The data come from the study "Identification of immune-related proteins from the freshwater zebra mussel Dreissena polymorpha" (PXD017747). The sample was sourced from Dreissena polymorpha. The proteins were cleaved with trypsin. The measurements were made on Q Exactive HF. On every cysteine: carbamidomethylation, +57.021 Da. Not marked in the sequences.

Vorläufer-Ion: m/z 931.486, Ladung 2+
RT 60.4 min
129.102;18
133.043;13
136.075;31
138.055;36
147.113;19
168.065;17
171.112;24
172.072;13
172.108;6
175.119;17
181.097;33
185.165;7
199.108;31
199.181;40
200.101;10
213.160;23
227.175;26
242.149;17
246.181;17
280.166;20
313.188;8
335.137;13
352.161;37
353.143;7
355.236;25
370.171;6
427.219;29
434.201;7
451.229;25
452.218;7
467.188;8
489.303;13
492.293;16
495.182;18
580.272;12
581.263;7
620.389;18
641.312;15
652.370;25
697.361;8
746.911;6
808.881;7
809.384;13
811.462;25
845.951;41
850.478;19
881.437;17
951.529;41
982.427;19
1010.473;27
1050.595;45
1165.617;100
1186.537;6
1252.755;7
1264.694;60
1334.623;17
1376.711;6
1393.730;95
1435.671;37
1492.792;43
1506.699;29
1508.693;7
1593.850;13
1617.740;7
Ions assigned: 171.112 [int(GL)], 172.072 [b2], 175.119 [y1], 181.097 [int(PT-18)], 199.108 [int(PT)], 352.161 [b4-18], 353.143 [b4-17], 370.171 [b4], 427.219 [int(PTVE)], 451.229 [b5-18], 452.218 [b5-17], 492.293 [y4], 580.272 [b6-18], 581.263 [b6-17], 620.389 [y5], 641.312 [int(PTVEVD)], 697.361 [b7], 746.911 [y13^2], 845.951 [y15^2], 850.478 [y7], 951.529 [y8], 1050.595 [y9], 1165.617 [y10], 1264.694 [y11], 1376.711 [y12-17], 1393.730 [y12], 1492.792 [y13], 1593.850 [y14]
Best match: GNPTVEVDVTTEKGLFR 0.99
Mods: none; Chemical formula: C81H132N22O28; Calculated mass: 1860.9581 Da; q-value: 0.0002